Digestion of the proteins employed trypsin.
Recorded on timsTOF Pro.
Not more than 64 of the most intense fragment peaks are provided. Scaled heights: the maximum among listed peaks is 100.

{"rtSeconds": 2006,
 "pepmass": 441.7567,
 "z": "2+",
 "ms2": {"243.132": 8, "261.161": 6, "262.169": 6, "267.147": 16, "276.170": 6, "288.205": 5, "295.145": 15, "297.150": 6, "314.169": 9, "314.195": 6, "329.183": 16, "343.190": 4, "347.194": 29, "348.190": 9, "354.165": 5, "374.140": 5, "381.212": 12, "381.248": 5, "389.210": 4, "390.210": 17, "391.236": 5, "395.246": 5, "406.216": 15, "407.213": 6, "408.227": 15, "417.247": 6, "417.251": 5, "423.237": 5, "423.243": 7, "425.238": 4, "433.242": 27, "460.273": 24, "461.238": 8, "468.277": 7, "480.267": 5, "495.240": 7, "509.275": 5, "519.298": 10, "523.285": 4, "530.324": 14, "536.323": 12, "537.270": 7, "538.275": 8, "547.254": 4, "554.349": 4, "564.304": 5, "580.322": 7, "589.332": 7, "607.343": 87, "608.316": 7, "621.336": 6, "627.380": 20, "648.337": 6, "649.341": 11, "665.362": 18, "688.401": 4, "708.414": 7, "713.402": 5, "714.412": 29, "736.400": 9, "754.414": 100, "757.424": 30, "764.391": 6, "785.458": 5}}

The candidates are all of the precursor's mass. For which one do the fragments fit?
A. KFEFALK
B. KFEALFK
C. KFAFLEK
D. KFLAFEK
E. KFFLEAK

Answer: E
Count the b and y ions that match: 4 for A, 5 for B, 4 for C, 4 for D and 9 for E.

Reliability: 0.99
Fragment annotation: y3 +EAK = 347.194; y4 +L = 460.273; y5 +F = 607.343; y6 +F = 754.414; b2 +KF = 276.170; b3 +F = 423.237; b4 +L = 536.323; b5 +E = 665.362; b6 +A = 736.400; y3-H2O = 329.183; y5-H2O = 589.332; b3-NH3 = 406.216; b4-NH3 = 519.298; b5-NH3 = 648.337; a3 = 395.246; parent-NH3++ = 433.242; int. LE = 243.132; int. FL = 261.161; int. FF-CO = 267.147; int. FF = 295.145; int. LEA = 314.169; int. FFL = 408.227; int. FLEA = 461.238; int. FFLE = 537.270